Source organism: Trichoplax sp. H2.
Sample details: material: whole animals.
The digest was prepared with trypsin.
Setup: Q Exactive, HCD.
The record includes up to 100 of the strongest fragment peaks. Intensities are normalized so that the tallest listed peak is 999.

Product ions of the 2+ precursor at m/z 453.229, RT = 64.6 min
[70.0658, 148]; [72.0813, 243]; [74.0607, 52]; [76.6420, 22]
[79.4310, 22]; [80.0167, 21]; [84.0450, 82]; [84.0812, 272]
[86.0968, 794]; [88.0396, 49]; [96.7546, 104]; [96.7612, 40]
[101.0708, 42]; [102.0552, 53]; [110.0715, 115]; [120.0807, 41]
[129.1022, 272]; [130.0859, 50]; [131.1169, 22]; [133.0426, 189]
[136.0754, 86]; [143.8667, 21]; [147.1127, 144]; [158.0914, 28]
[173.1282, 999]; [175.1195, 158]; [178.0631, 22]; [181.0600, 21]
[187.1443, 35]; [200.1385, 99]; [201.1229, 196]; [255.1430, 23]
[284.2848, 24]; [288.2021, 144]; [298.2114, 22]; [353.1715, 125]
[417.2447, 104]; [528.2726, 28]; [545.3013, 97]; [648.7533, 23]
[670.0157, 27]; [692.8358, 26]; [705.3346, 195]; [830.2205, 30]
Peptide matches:
1) SLC[+57.0215]QEIR (confidence 0.99)
Chemical formula: C36H64N12O13S
Explained intensity: 61%
Bond coverage: 5 of 6
Labelled peaks: 173.13 = a2, 86.10 = imm L/I, 201.12 = b2, 705.33 = y5, 133.04 = imm C(cam), 175.12 = y1, 288.20 = y2, 353.17 = y5 2+, 417.24 = y3, 545.30 = y4, 84.05 = imm E-H2O, 102.06 = imm E, 101.07 = imm Q, 528.27 = y4-NH3, 158.09 = y1-NH3